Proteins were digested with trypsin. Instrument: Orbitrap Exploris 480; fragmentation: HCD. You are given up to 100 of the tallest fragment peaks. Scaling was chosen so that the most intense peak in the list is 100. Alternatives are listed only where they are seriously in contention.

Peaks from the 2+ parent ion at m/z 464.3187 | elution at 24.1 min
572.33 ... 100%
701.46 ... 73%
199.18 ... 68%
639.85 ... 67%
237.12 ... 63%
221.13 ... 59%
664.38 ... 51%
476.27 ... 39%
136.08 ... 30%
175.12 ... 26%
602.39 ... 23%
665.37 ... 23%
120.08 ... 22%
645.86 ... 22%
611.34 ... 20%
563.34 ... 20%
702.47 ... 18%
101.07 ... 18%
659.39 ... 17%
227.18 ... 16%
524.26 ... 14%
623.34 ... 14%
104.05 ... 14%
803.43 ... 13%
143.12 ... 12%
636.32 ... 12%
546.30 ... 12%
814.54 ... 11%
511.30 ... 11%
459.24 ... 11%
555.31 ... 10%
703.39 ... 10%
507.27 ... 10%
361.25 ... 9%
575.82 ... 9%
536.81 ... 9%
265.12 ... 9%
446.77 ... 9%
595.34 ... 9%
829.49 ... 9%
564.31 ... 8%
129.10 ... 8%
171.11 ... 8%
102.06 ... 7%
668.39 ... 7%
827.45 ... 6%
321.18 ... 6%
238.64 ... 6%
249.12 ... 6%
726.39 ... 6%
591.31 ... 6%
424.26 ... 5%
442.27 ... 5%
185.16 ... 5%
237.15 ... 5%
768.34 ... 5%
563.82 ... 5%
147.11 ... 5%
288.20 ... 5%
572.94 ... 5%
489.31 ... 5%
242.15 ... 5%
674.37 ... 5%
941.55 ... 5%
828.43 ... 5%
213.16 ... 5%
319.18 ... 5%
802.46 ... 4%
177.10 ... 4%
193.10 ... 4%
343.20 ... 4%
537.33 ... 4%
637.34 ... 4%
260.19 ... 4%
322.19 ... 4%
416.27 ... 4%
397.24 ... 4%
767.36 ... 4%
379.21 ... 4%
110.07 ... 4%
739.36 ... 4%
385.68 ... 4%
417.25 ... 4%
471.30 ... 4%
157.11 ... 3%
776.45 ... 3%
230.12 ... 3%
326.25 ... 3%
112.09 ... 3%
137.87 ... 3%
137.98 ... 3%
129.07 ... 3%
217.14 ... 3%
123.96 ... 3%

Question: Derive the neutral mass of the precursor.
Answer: That works out to 926.623 Da: (m/z − 1.00728) × 2.

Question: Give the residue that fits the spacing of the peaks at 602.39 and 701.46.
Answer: Taking the difference yields 99.07, in agreement with valine (V), residue mass 99.07.

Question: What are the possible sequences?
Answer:
1. LIVLQTIK [99%]

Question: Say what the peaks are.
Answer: 101.07 (imm(Q)); 129.10 (y1-H2O); 147.11 (y1); 199.18 (a2); 227.18 (b2); 326.25 (b3); 361.25 (y3); 471.30 (y4-H2O); 489.31 (y4); 602.39 (y5); 701.46 (y6); 814.54 (y7)
Probable second peptide in the scan: TFANRVNIPGFR (3+, m/z 464.59): 175.12 (y1); 249.12 (b2); 322.19 (y2); 379.21 (y3); 476.27 (y4); 703.39 (y6); 802.46 (y7); 803.43 (b7)